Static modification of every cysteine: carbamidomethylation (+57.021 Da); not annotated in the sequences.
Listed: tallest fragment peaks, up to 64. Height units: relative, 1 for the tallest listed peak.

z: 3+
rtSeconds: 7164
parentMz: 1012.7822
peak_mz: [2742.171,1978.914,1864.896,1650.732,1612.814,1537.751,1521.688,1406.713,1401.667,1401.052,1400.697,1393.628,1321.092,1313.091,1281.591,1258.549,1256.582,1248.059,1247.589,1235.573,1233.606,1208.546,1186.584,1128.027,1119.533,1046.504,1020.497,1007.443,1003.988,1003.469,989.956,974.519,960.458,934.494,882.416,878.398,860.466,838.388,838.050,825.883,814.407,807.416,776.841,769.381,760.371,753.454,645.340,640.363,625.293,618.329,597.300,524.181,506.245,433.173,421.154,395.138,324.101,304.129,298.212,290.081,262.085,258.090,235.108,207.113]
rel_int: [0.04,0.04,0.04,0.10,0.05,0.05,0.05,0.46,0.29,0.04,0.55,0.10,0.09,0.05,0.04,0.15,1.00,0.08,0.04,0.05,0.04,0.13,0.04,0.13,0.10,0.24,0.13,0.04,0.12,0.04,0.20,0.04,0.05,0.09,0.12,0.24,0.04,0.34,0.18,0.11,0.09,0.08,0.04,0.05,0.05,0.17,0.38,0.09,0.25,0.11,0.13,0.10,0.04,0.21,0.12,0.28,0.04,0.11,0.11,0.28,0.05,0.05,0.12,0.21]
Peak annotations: y5 (645.340), y7 +SK (860.466), y8 +C (1020.497), y10 +NV (1233.606), y11 +C (1393.628), y12 +Q (1521.688), y13 +E (1650.732), y13++ (825.883), y14++ +L (882.416), y15 +T (1864.896), y16 +N (1978.914), y16++ (989.956), y17++ +I (1046.504), y18++ +Y (1128.027), y20++ +PC (1256.582), y21++ +E (1321.092), b2 +AY (235.108), b3 +C (395.138), b4 +E (524.181), y8-NH3 (1003.469), y18-NH3++ (1119.533), y20-H2O++ (1247.589), y20-NH3++ (1248.059), a2 (207.113), int PC (258.090), int CE-CO (262.085), int CE (290.081), int YC (324.101), int PCY (421.154)
Assignment: AYCEPCYINTLEQCNVCSKPIMER isolated at M+1 90%
PTMs: only the fixed ones | Calculated monoisotopic mass: 3034.3115 Da | Share of listed intensity explained: 49% | Bonds covered: 15 of 23 | Protein match: Lipoma-preferred partner (LPP, Q93052) | Location: 463-486 | Organism: Homo sapiens | Order not fixed by the main ion series: A1-Y2, P5-C6, N15-V16, S18-K19, P20-R24

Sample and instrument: This one is from Homo sapiens. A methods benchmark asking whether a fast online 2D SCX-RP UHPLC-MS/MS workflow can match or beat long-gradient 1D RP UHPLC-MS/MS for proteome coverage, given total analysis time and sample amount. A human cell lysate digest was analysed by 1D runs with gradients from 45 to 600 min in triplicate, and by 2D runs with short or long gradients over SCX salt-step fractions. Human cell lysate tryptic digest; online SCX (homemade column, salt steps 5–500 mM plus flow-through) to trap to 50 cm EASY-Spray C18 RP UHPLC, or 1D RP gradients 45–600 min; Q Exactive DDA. The digesting enzyme was trypsin. The method of fragmentation was HCD.